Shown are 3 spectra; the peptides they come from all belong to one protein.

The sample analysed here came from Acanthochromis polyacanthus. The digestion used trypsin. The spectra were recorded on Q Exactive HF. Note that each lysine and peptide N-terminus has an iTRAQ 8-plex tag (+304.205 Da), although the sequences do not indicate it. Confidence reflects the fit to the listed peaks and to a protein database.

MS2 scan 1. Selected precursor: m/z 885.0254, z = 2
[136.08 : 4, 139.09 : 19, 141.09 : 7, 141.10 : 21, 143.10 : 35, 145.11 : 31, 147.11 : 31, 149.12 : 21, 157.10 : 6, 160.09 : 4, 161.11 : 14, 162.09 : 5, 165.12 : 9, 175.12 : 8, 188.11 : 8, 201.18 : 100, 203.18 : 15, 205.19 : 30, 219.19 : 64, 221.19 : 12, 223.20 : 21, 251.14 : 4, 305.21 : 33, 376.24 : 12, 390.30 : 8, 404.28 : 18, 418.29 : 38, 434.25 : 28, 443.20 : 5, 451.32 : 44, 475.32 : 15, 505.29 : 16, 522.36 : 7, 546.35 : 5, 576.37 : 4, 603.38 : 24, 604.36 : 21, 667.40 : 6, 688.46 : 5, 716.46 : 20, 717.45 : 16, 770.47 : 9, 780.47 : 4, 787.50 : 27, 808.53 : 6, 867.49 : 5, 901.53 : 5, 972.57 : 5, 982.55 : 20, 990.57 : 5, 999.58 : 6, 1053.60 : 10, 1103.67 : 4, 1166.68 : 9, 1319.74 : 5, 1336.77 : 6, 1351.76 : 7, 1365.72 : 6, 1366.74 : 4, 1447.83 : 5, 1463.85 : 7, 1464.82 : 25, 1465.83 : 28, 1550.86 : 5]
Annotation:
y(1)	451.32
y(2)	522.36
y(4)	770.47
y(6)	982.55
y(7)	1053.60
y(8)	1166.68
y(10)	1351.76
b(1)	418.29
b(2)	475.32
b(3)	603.38
b(4)	716.46
b(5)	787.50
b(7)	999.58
y(5)-H2O	867.49
y(5)-H2O++	434.25
a(1)	390.30
a(4)	688.46
intact tag	305.21
Suggested sequence: IGQLAPDFTAK
Est. probability: 0.99
Not ruled out: none
Likely also present: EAVLTTALSEK, charge 2, m/z 885.52; its peaks: b(2) 505.29, b(3) 604.36, y(4) 780.47, b(7) 990.57, b(8) 1103.67, b(10) 1319.74

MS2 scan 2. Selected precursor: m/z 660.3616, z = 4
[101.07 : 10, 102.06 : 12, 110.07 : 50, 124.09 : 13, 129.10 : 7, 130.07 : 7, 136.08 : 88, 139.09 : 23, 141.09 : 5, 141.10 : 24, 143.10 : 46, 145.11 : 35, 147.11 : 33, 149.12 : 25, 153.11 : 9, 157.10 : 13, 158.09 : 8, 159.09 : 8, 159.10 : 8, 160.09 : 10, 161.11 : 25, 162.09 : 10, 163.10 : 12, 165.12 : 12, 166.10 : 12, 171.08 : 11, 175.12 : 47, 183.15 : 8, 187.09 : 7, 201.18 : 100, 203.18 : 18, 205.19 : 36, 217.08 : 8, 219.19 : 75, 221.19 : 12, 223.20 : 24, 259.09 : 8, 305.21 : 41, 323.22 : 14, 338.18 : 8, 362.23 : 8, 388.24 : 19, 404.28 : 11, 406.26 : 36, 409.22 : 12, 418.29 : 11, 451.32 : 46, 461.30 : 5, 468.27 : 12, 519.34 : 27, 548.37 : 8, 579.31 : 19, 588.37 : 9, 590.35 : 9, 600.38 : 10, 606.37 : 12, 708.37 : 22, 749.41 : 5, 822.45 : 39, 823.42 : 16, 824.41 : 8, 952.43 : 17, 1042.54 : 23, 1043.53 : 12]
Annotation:
y(1)	175.12
y(2)	338.18
y(3)	409.22
y(5)	579.31
y(6)	708.37
y(8)	952.43
y(10)++	749.41
b(1)	406.26
b(2)	519.34
b(3)	606.37
b(5)	822.45
b(7)	1042.54
y(1)-NH3	158.09
b(3)-H2O	588.37
Imm-E	102.06
Imm-Y	136.08
intact tag	305.21
Suggested sequence: TISTDYGVLKEDEGIAYR
Est. probability: 0.99
Not ruled out: none

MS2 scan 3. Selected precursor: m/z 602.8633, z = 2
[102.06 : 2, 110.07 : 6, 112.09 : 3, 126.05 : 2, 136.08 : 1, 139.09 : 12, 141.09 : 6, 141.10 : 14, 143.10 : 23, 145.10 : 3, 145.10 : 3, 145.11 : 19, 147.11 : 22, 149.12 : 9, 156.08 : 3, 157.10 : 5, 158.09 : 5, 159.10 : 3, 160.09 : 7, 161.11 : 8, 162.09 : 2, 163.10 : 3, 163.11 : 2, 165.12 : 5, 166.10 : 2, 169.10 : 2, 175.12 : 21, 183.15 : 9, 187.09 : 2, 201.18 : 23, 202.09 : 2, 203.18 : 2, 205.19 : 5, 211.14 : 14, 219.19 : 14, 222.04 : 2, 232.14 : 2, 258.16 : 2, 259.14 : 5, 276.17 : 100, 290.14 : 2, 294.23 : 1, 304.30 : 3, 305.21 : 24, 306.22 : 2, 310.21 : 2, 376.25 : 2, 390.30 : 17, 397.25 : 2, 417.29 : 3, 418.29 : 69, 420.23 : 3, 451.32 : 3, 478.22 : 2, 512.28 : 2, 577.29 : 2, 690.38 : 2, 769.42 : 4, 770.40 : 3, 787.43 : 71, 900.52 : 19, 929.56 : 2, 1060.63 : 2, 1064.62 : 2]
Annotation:
y(1)	175.12
y(2)	276.17
y(4)	478.22
y(5)	577.29
y(6)	690.38
y(7)	787.43
b(1)	418.29
b(6)	929.56
y(1)-NH3	158.09
y(2)-H2O	258.16
y(2)-NH3	259.14
y(7)-H2O	769.42
y(7)-NH3	770.40
a(1)	390.30
internal PL-CO	183.15
internal PL	211.14
internal PLV	310.21
Imm-R-NH3	112.09
intact tag	305.21
Suggested sequence: IPLVSDTR
Est. probability: 0.99
Not ruled out: none

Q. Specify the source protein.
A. Peroxiredoxin-1 (A0A3Q1GHG5).

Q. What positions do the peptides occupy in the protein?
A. IGQLAPDFTAK (8-18), IPLVSDTR (102-109), TISTDYGVLKEDEGIAYR (111-128).

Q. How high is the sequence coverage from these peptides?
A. The sequence coverage is 37 of 198 residues, equal to 19%.